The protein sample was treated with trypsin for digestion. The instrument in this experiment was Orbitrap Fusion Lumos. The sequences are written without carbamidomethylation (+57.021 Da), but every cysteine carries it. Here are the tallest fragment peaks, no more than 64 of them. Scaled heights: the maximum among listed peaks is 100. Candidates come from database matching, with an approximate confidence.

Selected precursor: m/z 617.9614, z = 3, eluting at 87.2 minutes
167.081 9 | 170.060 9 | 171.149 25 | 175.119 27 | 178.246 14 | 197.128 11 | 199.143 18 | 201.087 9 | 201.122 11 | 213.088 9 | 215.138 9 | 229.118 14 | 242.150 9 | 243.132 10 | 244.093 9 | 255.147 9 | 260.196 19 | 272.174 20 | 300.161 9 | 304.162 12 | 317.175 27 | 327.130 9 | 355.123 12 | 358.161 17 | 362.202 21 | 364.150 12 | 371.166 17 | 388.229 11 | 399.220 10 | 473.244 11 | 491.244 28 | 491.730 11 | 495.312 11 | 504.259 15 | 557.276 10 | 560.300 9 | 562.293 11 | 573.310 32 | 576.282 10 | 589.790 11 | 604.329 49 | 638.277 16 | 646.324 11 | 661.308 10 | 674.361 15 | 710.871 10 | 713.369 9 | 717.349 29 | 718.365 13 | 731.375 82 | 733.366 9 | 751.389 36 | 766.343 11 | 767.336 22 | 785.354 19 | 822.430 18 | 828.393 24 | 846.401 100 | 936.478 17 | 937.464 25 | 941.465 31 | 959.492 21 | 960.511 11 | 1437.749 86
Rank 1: WLQENNMNAFLENTK - 0.99
PTMs: none
Molecular formula: C81H122N22O26S
Calculated monoisotopic mass: 1850.8621 Da
Share of listed intensity explained: 20%
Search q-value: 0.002
From protein: Cytosol aminopeptidase (g.23115, A0A1B6EK62)
Fragment matches: 272.174 -> a2; 362.202 -> y3; 491.244 -> y4; 557.276 -> b4; 604.329 -> y5; 751.389 -> y6; 767.336 -> b6-H2O; 785.354 -> b6; 822.430 -> y7; 936.478 -> y8